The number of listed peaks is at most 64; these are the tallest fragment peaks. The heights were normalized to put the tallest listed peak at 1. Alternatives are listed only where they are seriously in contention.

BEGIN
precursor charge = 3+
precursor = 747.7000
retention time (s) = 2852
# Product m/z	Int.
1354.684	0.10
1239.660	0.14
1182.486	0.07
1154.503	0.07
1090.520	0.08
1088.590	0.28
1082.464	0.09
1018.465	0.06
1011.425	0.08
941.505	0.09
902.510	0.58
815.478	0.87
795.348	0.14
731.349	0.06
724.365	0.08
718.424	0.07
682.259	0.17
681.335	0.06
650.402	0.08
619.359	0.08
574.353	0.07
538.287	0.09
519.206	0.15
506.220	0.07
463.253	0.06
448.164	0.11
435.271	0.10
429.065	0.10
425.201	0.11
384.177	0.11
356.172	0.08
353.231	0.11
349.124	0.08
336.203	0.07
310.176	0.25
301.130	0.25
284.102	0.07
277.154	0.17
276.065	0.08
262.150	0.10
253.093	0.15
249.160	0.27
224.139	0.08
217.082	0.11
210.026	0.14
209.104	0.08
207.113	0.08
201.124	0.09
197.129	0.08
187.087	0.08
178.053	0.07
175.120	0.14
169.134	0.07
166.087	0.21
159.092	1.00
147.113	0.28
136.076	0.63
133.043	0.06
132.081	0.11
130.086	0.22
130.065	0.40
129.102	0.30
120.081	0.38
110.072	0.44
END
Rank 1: YHM(ox)AYLTDAAWSPVRPTVF (prob. 99%)
Modified residues: oxidation on M3 | Elemental formula: C105H149N25O28S | Calculated monoisotopic mass: 2240.0725 Da | Bond coverage: 14 of 18 | Neutral mass: 2240.078 Da
Peak identities:
- immonium H, 110.07
- immonium F, 120.08
- immonium Y, 136.08
- immonium W, 159.09
- y1, 166.09
- int(PV-CO), 169.13
- int(PV), 197.13
- int(TV), 201.12
- int(TD), 217.08
- int(YL-CO), 249.16
- int(YL), 277.15
- b2, 301.13
- y5^2, 310.18
- int(PVR), 353.23
- b3, 448.16
- y4, 463.25
- b8^2, 506.22
- b4, 519.21
- y5, 619.36
- int(PVRPTV), 650.40
- b5, 682.26
- y6, 718.42
- b6-CH4SO, 731.35
- b6, 795.35
- y7, 815.48
- y8, 902.51
- b8, 1011.43
- b9-CH4SO, 1018.47
- b9, 1082.46
- y9, 1088.59

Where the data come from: The sample material stems from Homo sapiens. Recorded for this sample: material: ejaculated spermatozoa. Fragment ions were generated by HCD.